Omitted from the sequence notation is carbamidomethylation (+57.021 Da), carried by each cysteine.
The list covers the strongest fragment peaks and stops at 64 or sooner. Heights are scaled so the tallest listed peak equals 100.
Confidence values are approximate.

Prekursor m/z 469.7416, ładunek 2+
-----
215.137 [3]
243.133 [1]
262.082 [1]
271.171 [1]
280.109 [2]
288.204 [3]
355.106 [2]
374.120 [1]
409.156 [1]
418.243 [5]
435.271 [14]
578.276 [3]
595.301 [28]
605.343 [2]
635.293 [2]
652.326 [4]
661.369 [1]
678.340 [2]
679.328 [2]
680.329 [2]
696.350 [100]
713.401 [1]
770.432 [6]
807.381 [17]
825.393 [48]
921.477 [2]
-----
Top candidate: LETCFLR 99%
Formula: C41H67N11O12S; Precursor error: -0.5 ppm; Matched intensity: 89%; Cleavages seen: 5 of 6; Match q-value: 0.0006; Protein: Fibrillin-1 (FBN1, P35555); Precursor neutral mass: 937.469 Da
Labelled peaks: 215.137 [a_2]; 243.133 [b_2]; 288.204 [y_2]; 409.156 [internal TCF]; 418.243 [y_3-NH3]; 435.271 [y_3]; 578.276 [y_4-NH3]; 595.301 [y_4]; 678.340 [y_5-H2O]; 679.328 [y_5-NH3]; 696.350 [y_5]; 807.381 [y_6-H2O]; 825.393 [y_6]

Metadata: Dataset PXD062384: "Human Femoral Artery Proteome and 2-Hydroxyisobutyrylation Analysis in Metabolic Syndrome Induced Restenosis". The sample comes from Homo sapiens. The protease here was trypsin. Instrument of acquisition: timsTOF Pro. These are deconvoluted peaks, so an ion of higher charge, the precursor included, can appear at its 1+ m/z.